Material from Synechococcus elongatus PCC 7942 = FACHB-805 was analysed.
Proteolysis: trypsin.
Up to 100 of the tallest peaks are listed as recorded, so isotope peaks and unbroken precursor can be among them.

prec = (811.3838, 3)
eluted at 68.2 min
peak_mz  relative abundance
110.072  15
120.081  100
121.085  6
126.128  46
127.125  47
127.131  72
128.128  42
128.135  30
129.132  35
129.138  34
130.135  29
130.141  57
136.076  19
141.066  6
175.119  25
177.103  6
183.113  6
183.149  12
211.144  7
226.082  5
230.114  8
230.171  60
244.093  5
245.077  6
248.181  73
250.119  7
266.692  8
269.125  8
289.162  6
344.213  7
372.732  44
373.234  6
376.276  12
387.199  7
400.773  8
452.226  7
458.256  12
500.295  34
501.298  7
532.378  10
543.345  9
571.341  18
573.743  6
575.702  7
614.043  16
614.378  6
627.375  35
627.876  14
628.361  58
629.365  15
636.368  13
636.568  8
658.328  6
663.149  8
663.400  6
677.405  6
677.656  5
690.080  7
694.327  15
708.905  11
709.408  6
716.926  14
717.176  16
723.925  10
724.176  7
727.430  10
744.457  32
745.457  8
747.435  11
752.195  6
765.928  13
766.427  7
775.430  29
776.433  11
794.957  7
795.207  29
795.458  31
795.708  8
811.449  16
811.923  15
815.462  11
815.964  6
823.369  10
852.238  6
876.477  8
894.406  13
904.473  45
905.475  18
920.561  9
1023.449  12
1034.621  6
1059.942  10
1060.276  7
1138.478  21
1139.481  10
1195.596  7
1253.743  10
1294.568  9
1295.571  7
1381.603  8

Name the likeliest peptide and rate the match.
(+229.16)-GGGGLGFEFSGVDEAENQYNR, probability 99%

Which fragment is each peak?
120.081 is immonium F | 121.085 is immonium F 13C | 126.128 is tag reporter | 127.125 is tag reporter | 127.131 is tag reporter | 128.128 is tag reporter | 128.135 is tag reporter | 129.132 is tag reporter | 129.138 is tag reporter | 130.135 is tag reporter | 130.141 is tag reporter | 136.076 is immonium Y | 175.119 is y1 | 230.171 is intact tag | 289.162 is y2 | 344.213 is b2 | 452.226 is y3 | 458.256 is b4 | 543.345 is a5 | 571.341 is b5 | 628.361 is b6 | 629.365 is b6 13C | 694.327 is y5 | 747.435 is a7 | 775.430 is b7 | 776.433 is b7 13C | 823.369 is y6 | 876.477 is a8 | 894.406 is y7 | 904.473 is b8 | 905.475 is b8 13C | 1023.449 is y8 | 1138.478 is y9 | 1139.481 is y9 13C | 1195.596 is b11 | 1294.568 is y11 | 1295.571 is y11 13C | 1381.603 is y12

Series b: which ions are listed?
b2, b4, b5, b6, b7, b8 and b11.

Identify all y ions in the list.
y1, y2, y3, y5, y6, y7, y8, y9, y11 and y12.

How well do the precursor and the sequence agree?
The computed m/z is 811.3821; the error is therefore +2.2 ppm.

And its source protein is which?
ATPase (Synpcc7942_0260, Q31RM7), residues 670 to 690 (other genes whose proteins hold it: 1).